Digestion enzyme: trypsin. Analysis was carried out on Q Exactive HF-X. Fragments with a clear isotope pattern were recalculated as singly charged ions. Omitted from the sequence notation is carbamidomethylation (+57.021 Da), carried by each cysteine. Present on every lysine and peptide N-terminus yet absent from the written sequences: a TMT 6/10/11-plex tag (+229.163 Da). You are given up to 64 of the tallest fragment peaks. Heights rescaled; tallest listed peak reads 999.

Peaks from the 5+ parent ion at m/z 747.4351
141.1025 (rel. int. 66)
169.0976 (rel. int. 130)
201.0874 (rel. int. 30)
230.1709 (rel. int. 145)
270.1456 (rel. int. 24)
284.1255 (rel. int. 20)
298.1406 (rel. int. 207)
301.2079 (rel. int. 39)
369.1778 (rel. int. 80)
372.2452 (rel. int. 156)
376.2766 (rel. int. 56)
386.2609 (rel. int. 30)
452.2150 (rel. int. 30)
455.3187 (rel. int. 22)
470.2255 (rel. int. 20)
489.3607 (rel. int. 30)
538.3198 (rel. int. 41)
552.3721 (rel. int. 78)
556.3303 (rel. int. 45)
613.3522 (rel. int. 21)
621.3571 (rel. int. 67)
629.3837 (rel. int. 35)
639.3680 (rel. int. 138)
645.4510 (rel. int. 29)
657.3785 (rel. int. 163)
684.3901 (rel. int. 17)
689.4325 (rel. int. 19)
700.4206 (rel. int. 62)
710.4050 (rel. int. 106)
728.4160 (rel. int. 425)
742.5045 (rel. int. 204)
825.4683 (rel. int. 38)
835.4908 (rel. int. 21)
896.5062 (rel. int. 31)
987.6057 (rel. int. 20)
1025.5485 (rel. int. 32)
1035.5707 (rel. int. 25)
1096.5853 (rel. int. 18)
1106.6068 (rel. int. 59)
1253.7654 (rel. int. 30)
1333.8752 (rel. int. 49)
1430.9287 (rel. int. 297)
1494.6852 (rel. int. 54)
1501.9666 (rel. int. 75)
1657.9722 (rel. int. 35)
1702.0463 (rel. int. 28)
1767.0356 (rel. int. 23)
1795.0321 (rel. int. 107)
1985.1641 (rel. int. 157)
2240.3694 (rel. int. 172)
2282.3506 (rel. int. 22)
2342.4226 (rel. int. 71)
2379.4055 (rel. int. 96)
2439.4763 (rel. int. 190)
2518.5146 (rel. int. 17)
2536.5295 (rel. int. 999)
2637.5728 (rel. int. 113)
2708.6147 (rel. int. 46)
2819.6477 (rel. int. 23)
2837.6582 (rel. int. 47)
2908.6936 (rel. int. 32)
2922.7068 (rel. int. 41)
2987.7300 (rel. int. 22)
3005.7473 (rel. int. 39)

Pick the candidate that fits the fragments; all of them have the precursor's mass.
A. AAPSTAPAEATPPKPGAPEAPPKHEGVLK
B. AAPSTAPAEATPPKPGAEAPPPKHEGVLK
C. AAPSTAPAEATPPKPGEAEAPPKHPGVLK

The answer is C. Tally of matched b and y ions: 21 for A, 21 for B and 26 for C.

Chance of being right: 0.99
Fragment annotation: 376.2766 -> y(1); 489.3607 -> y(2); 645.4510 -> y(4); 742.5045 -> y(5); 1333.8752 -> y(8); 1430.9287 -> y(9); 1501.9666 -> y(10); 1702.0463 -> y(12); 1985.1641 -> y(15); 2342.4226 -> y(16); 2439.4763 -> y(17); 2536.5295 -> y(18); 2637.5728 -> y(19); 2708.6147 -> y(20); 2837.6582 -> y(21); 2908.6936 -> y(22); 3005.7473 -> y(23); 301.2079 -> b(1); 372.2452 -> b(2); 556.3303 -> b(4); 657.3785 -> b(5); 728.4160 -> b(6); 825.4683 -> b(7); 896.5062 -> b(8); 1025.5485 -> b(9); 1096.5853 -> b(10); 2518.5146 -> y(18)-H2O; 2819.6477 -> y(21)-H2O; 2987.7300 -> y(23)-H2O; 538.3198 -> b(4)-H2O; 639.3680 -> b(5)-H2O; 710.4050 -> b(6)-H2O; 629.3837 -> a(5); 700.4206 -> a(6); 141.1025 -> AP-CO internal; 169.0976 -> AP internal; 201.0874 -> AE internal; 270.1456 -> TAP internal; 284.1255 -> PGE internal; 298.1406 -> PAE internal; 369.1778 -> APAE internal; 455.3187 -> PK internal; 470.2255 -> PAEAT internal; 552.3721 -> PPK internal; 689.4325 -> PPKH internal; 835.4908 -> PPKPGE internal; 230.1709 -> cleaved tag